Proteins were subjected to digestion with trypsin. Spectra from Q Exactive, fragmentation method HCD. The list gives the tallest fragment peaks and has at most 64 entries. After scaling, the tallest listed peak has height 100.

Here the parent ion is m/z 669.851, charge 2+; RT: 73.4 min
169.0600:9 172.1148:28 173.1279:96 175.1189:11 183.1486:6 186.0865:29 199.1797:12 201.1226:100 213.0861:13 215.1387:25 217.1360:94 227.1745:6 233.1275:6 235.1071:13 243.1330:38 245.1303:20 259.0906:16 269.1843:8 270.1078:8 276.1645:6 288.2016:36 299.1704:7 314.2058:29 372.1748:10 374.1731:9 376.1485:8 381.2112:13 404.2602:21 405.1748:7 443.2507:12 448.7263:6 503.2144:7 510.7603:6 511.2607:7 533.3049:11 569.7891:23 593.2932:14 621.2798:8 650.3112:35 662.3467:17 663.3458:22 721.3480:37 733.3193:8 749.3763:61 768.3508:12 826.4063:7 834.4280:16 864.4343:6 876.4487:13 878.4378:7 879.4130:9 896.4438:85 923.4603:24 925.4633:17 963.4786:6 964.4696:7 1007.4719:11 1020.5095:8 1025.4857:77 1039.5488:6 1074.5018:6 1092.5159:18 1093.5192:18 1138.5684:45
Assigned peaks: {"b2": 201.1226, "a2": 173.1279, "y7": 896.4438, "y8": 1025.4857, "y6": 749.3763, "y9": 1138.5684, "internal-IE": 243.1330, "b3": 314.2058, "internal-IE-CO": 215.1387, "y9++": 569.7891, "y3": 404.2602, "y5": 662.3467, "internal-EE": 259.0906, "internal-FS": 235.1071, "b4": 443.2507, "internal-LI-CO": 199.1797, "y8-H2O": 1007.4719, "y4": 533.3049, "y7-NH3": 879.4130, "y7-H2O": 878.4378, "y7++": 448.7263, "internal-LI": 227.1745}
Suggested sequence: SLIEFSEETRK
Estimated confidence: 99%
Modified residues: none
Chemical formula: C58H95N15O21
Intensity explained: 53%
Backbone bonds with an ion: 7 of 10
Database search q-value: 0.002
Precursor neutral mass: 1337.687 Da